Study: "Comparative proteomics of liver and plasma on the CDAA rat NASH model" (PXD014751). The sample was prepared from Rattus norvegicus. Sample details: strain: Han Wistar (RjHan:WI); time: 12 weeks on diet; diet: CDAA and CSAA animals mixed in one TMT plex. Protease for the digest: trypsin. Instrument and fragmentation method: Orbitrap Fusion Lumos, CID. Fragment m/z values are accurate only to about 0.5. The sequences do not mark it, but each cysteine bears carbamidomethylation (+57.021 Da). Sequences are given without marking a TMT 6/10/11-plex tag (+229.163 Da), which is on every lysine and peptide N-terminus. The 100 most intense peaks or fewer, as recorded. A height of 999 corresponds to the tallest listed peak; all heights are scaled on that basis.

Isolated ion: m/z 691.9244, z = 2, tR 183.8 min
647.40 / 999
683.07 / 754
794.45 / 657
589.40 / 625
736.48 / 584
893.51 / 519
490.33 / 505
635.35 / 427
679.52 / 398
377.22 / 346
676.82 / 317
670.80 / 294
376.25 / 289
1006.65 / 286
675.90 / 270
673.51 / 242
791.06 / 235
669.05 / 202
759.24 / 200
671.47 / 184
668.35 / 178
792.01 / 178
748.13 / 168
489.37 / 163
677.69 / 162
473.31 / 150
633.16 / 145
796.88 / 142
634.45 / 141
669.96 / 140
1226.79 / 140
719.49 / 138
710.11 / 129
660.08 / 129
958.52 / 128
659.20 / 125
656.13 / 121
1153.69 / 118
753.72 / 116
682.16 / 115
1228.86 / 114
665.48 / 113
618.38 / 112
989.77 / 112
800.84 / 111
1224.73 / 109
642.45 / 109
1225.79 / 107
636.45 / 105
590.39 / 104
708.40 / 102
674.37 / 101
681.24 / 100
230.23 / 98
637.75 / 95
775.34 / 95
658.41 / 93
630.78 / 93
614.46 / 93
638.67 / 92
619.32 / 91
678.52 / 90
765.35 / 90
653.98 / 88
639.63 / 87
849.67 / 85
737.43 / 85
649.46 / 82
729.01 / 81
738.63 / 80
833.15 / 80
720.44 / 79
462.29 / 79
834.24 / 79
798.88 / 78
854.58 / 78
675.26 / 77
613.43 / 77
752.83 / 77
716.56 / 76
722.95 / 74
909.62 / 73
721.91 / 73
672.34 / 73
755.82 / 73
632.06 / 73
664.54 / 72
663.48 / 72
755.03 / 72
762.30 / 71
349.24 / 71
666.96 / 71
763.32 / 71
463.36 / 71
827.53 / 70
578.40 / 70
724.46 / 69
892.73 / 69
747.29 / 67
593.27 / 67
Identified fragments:
* 349.24 = a1
* 376.25 = y1
* 377.22 = b1
* 462.29 = a2
* 463.36 = y2
* 490.33 = b2
* 589.40 = b3
* 590.39 = b3 isotope
* 647.40 = y4
* 683.07 = p-H2O^2+
* 736.48 = b4
* 737.43 = b4 isotope
* 794.45 = y5
* 893.51 = y6
* 1006.65 = y7
Likeliest peptide: FIVFPSSK
ID confidence: confident
PTMs: only the fixed ones; Molecular formula: C62[13C]8H109N11[15N]2O15; Calculated mass: 1381.8375 Da; Precursor mass error: -2.4 ppm; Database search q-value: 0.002; Cleavage: one end was not made by the enzyme